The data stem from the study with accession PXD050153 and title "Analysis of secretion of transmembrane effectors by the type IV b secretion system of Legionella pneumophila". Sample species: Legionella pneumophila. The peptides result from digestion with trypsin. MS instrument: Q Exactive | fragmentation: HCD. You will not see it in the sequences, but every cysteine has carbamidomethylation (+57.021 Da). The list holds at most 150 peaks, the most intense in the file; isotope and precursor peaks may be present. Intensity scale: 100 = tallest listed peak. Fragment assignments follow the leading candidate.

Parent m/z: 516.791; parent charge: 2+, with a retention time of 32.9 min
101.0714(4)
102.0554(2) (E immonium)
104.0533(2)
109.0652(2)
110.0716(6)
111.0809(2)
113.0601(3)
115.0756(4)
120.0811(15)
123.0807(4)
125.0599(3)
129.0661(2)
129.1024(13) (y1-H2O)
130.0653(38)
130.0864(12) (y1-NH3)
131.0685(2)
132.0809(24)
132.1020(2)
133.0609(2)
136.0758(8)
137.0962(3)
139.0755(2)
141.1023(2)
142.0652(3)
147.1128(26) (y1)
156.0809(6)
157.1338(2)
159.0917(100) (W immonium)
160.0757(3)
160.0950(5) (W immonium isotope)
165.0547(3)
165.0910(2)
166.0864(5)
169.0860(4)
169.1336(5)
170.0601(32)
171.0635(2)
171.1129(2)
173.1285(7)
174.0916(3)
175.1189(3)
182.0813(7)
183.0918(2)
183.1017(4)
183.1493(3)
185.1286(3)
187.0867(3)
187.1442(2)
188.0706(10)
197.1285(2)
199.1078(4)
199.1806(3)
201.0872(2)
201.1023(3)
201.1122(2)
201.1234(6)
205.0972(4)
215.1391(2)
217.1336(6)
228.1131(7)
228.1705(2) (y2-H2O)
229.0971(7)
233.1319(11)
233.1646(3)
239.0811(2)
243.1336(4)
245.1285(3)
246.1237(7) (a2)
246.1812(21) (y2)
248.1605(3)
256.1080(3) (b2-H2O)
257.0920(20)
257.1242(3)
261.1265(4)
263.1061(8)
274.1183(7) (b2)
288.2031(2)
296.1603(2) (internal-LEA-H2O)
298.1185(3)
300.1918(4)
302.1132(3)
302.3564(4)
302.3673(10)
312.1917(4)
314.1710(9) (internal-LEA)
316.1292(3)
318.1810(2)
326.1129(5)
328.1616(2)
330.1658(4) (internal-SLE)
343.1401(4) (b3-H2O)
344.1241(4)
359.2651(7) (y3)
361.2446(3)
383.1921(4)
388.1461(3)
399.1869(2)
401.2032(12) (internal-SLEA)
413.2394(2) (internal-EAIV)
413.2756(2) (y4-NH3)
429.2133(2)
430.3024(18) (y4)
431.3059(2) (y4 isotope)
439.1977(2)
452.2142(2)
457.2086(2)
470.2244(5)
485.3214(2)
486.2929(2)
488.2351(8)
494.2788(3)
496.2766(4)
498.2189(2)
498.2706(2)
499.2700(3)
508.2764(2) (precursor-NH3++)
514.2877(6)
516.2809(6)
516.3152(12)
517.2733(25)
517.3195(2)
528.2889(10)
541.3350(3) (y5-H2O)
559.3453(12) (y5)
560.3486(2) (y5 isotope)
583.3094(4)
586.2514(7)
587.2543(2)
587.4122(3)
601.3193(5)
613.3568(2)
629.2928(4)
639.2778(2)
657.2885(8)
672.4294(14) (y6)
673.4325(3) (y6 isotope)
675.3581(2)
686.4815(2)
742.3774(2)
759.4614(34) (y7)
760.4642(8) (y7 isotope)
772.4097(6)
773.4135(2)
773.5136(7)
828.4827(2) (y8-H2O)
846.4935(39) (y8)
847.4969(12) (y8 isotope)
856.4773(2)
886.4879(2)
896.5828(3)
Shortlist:
* WSSLEAIVK 0.99
Modifications: none | Chemical formula: C48H77N11O14 | Monoisotopic mass: 1031.5651 Da | Explained intensity: 40% | Backbone bonds with an ion: 8 of 8 | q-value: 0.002